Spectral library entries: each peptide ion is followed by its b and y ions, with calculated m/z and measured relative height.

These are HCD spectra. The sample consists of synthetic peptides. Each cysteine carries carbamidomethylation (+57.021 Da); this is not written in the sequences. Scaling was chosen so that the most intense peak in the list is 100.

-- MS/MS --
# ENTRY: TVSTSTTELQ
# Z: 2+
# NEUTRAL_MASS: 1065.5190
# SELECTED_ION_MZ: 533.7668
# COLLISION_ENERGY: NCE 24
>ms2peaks
1. 147.076 (100.0) (y1)
2. 201.123 (24.0) (b2)
3. 260.160 (31.0) (y2)
4. 288.155 (2.0) (b3)
5. 389.203 (4.0) (y3)
6. 476.235 (1.0) (b5)
7. 490.251 (6.0) (y4)
8. 577.283 (2.0) (b6)
9. 591.298 (3.0) (y5)
10. 678.330 (4.0) (y6)
11. 779.378 (2.0) (y7)
12. 807.373 (10.0) (b8)
13. 866.410 (17.0) (y8)

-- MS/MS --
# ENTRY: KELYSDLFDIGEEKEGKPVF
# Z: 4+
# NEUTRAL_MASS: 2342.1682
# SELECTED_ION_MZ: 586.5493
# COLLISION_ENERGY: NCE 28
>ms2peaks
1. 166.086 (5.0) (y1)
2. 258.145 (3.0) (b2)
3. 362.207 (17.0) (y3)
4. 368.679 (2.0) (b6^2)
5. 371.229 (9.0) (b3)
6. 411.556 (3.0) (y11^3)
7. 467.256 (3.0) (y8^2)
8. 498.921 (12.0) (y13^3)
9. 531.777 (1.0) (y9^2)
10. 534.292 (13.0) (b4)
11. 536.615 (2.0) (y14^3)
12. 547.324 (4.0) (y5)
13. 560.288 (40.0) (y10^2)
14. 616.830 (42.0) (y11^2)
15. 621.324 (3.0) (b5)
16. 674.343 (100.0) (y12^2)
17. 676.366 (3.0) (y6)
18. 736.351 (70.0) (b6)
19. 739.032 (1.0) (y19^3)
20. 747.877 (83.0) (y13^2)
21. 804.419 (9.0) (y14^2)
22. 849.435 (39.0) (b7)
23. 861.933 (3.0) (y15^2)
24. 933.504 (3.0) (y8)
25. 996.504 (2.0) (b8)
26. 1111.531 (4.0) (b9)
27. 1119.568 (4.0) (y10)

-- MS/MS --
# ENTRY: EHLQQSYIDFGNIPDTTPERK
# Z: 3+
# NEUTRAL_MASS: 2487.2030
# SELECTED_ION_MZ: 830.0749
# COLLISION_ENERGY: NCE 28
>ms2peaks
1. 147.113 (1.0) (y1)
2. 267.109 (12.0) (b2)
3. 303.214 (3.0) (y2)
4. 362.175 (2.0) (b6^2)
5. 366.206 (1.0) (y6^2)
6. 380.193 (7.0) (b3)
7. 472.246 (37.0) (y8^2)
8. 500.248 (1.0) (b8^2)
9. 508.251 (3.0) (b4)
10. 528.788 (2.0) (y9^2)
11. 529.309 (10.0) (y4)
12. 557.762 (4.0) (b9^2)
13. 630.357 (2.0) (y5)
14. 631.296 (2.0) (b10^2)
15. 636.310 (6.0) (b5)
16. 659.807 (3.0) (b11^2)
17. 687.854 (3.0) (y12^2)
18. 716.828 (4.0) (b12^2)
19. 723.342 (3.0) (b6)
20. 731.405 (15.0) (y6)
21. 745.368 (1.0) (y13^2)
22. 773.370 (6.0) (b13^2)
23. 846.432 (7.0) (y7)
24. 886.405 (7.0) (b7)
25. 926.957 (2.0) (y16^2)
26. 943.484 (100.0) (y8)
27. 990.987 (2.0) (y17^2)
28. 999.489 (10.0) (b8)
29. 1055.016 (3.0) (y18^2)
30. 1056.568 (4.0) (y9)
31. 1111.558 (5.0) (y19^2)
32. 1114.516 (13.0) (b9)
33. 1170.611 (2.0) (y10)
34. 1227.633 (5.0) (y11)
35. 1261.585 (3.0) (b10)
36. 1318.606 (6.0) (b11)
37. 1374.701 (1.0) (y12)
38. 1432.649 (10.0) (b12)
39. 1489.728 (3.0) (y13)
40. 1545.733 (4.0) (b13)

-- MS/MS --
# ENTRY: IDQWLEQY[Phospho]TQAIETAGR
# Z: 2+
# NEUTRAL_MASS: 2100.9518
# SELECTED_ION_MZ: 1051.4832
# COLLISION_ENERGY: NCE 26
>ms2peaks
1. 175.119 (6.0) (y1)
2. 229.118 (4.0) (b2)
3. 232.140 (32.0) (y2)
4. 303.178 (24.0) (y3)
5. 357.177 (66.0) (b3)
6. 404.225 (44.0) (y4)
7. 533.268 (100.0) (y5)
8. 543.256 (66.0) (b4)
9. 646.352 (43.0) (y6)
10. 656.340 (38.0) (b5)
11. 717.389 (42.0) (y7)
12. 723.817 (5.0) (y12^2)
13. 780.359 (7.0) (y13^2)
14. 785.383 (18.0) (b6)
15. 845.448 (22.0) (y8)
16. 873.398 (28.0) (y14^2)
17. 913.441 (14.0) (b7)
18. 937.428 (7.0) (y15^2)
19. 946.495 (36.0) (y9)
20. 1156.471 (16.0) (b8)
21. 1189.525 (54.0) (y10)
22. 1317.583 (26.0) (y11)
23. 1446.626 (42.0) (y12)
24. 1456.614 (15.0) (b11)
25. 1559.710 (40.0) (y13)

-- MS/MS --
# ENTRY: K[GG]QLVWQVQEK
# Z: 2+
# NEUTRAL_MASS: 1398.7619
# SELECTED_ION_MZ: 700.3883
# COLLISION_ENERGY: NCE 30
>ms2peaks
1. 147.113 (15.0) (y1)
2. 276.155 (22.0) (y2)
3. 371.204 (43.0) (b2)
4. 404.214 (35.0) (y3)
5. 449.251 (7.0) (b6^2)
6. 484.288 (49.0) (b3)
7. 498.785 (2.0) (b7^2)
8. 503.282 (40.0) (y4)
9. 579.319 (1.0) (y9^2)
10. 583.356 (40.0) (b4)
11. 631.341 (32.0) (y5)
12. 769.436 (12.0) (b5)
13. 817.420 (100.0) (y6)
14. 897.494 (10.0) (b6)
15. 916.489 (58.0) (y7)
16. 996.562 (10.0) (b7)
17. 1029.573 (85.0) (y8)
18. 1124.621 (4.0) (b8)
19. 1157.631 (13.0) (y9)
20. 1253.664 (2.0) (b9)

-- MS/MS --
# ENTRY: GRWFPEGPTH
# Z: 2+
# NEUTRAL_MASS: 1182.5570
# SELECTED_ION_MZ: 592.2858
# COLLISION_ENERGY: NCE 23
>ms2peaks
1. 156.077 (100.0) (y1)
2. 214.130 (5.0) (b2)
3. 354.177 (11.0) (y3)
4. 400.209 (4.0) (b3)
5. 411.199 (39.0) (y4)
6. 415.701 (3.0) (b7^2)
7. 464.227 (4.0) (b8^2)
8. 540.241 (4.0) (y5)
9. 547.278 (41.0) (b4)
10. 637.294 (49.0) (y6)
11. 773.373 (47.0) (b6)
12. 784.362 (4.0) (y7)
13. 830.394 (25.0) (b7)
14. 927.447 (3.0) (b8)
15. 970.442 (8.0) (y8)
16. 1028.495 (88.0) (b9)

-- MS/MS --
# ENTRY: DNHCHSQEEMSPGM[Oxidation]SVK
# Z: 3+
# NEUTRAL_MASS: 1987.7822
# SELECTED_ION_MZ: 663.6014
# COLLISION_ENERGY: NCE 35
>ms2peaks
1. 147.113 (31.0) (y1)
2. 230.077 (8.0) (b2)
3. 246.181 (8.0) (y2)
4. 317.665 (31.0) (y6^2)
5. 332.616 (16.0) (b5^2)
6. 333.213 (12.0) (y3)
7. 361.181 (4.0) (y7^2)
8. 367.136 (29.0) (b3)
9. 376.132 (19.0) (b6^2)
10. 440.162 (44.0) (b7^2)
11. 480.249 (3.0) (y4)
12. 504.683 (79.0) (b8^2)
13. 527.167 (15.0) (b4)
14. 537.270 (12.0) (y5)
15. 569.204 (100.0) (b9^2)
16. 634.323 (94.0) (y6)
17. 634.725 (12.0) (b10^2)
18. 678.241 (14.0) (b11^2)
19. 721.355 (46.0) (y7)
20. 751.258 (15.0) (b6)
21. 755.278 (6.0) (b13^2)
22. 811.834 (3.0) (y14^2)
23. 852.395 (25.0) (y8)
24. 879.316 (7.0) (b7)
25. 981.438 (11.0) (y9)
26. 1008.359 (6.0) (b8)
27. 1110.481 (6.0) (y10)
28. 1137.401 (9.0) (b9)

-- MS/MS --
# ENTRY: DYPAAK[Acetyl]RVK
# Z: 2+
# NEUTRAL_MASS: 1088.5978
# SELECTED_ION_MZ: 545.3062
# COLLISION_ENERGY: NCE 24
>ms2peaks
1. 147.113 (1.0) (y1)
2. 279.098 (5.0) (b2)
3. 376.150 (1.0) (b3)
4. 406.261 (100.0) (y7^2)
5. 487.793 (28.0) (y8^2)
6. 572.388 (2.0) (y4)
7. 643.425 (4.0) (y5)
8. 714.462 (5.0) (y6)
9. 811.515 (19.0) (y7)
10. 943.500 (1.0) (b8)

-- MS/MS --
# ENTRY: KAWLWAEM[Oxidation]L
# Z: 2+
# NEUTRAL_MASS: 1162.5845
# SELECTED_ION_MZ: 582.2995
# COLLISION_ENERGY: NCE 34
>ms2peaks
1. 132.102 (59.0) (y1)
2. 200.139 (19.0) (b2)
3. 279.137 (100.0) (y2)
4. 343.195 (9.0) (b5^2)
5. 378.713 (4.0) (b6^2)
6. 386.219 (35.0) (b3)
7. 408.180 (12.0) (y3)
8. 479.217 (11.0) (y4)
9. 499.303 (50.0) (b4)
10. 516.752 (2.0) (b8^2)
11. 665.296 (9.0) (y5)
12. 685.382 (33.0) (b5)
13. 756.419 (30.0) (b6)
14. 778.380 (1.0) (y6)
15. 885.462 (47.0) (b7)
16. 1032.497 (8.0) (b8)

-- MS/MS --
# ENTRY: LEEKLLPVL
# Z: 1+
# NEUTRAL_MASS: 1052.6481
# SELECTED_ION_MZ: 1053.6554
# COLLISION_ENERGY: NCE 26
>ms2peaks
1. 243.134 (1.0) (b2)
2. 328.223 (4.0) (y3)
3. 372.177 (3.0) (b3)
4. 441.307 (3.0) (y4)
5. 500.271 (7.0) (b4)
6. 613.356 (27.0) (b5)
7. 726.440 (100.0) (b6)
8. 811.529 (3.0) (y7)
9. 823.492 (3.0) (b7)
10. 922.561 (9.0) (b8)

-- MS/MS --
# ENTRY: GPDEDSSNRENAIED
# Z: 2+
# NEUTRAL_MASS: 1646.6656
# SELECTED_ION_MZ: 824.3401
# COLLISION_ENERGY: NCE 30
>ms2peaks
1. 134.045 (11.0) (y1)
2. 155.081 (20.0) (b2)
3. 263.087 (36.0) (y2)
4. 270.108 (51.0) (b3)
5. 376.171 (14.0) (y3)
6. 399.151 (24.0) (b4)
7. 447.209 (2.0) (y4)
8. 514.178 (24.0) (b5)
9. 544.218 (3.0) (b10^2)
10. 601.239 (29.0) (b11^2)
11. 636.758 (100.0) (b12^2)
12. 693.300 (15.0) (b13^2)
13. 757.821 (12.0) (b14^2)
14. 795.829 (4.0) (y14^2)
15. 846.395 (8.0) (y7)
16. 958.386 (12.0) (b9)
17. 960.438 (11.0) (y8)
18. 1047.470 (20.0) (y9)
19. 1087.429 (12.0) (b10)
20. 1134.502 (32.0) (y10)
21. 1201.472 (23.0) (b11)
22. 1249.529 (28.0) (y11)
23. 1272.509 (63.0) (b12)
24. 1378.572 (11.0) (y12)
25. 1385.593 (38.0) (b13)
26. 1493.599 (9.0) (y13)